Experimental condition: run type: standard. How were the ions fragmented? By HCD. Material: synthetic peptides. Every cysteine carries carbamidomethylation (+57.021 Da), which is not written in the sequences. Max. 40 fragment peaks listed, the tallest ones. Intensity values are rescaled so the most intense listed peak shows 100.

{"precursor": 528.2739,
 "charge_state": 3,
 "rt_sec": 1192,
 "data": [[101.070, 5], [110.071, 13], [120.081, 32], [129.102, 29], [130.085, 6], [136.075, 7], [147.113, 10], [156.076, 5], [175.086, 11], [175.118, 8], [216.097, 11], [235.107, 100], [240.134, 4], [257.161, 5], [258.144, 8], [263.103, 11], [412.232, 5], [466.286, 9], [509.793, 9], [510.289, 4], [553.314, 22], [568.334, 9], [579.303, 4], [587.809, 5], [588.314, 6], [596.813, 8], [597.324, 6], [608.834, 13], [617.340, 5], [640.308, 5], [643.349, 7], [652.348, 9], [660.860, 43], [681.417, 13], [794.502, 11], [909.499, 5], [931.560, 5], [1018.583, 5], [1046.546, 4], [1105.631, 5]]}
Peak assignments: imm Q 101.070, imm H 110.071, imm F 120.081, y1-H2O 129.102, y1-NH3 130.085, y1 147.113, internal-SQ 216.097, a2 235.107, y2-H2O 257.161, y2-NH3 258.144, b2 263.103, y3 412.232, y7²⁺ 466.286, y8²⁺ 509.793, y9²⁺ 553.314, y4 568.334, y10-NH3²⁺ 608.834, y10²⁺ 617.340, y11-NH3²⁺ 652.348, y11²⁺ 660.860, y5 681.417, y6 794.502, y7 931.560, y8 1018.583, y9 1105.631
Top candidate: DFSQSSHLLRHQK, 99%
Calculated mass: 1581.8012 Da | Explained intensity: 82% | Bonds covered: 10 of 12 | Observed mass: 1581.800 Da | Order taken from the database: D1-F2, H11-Q12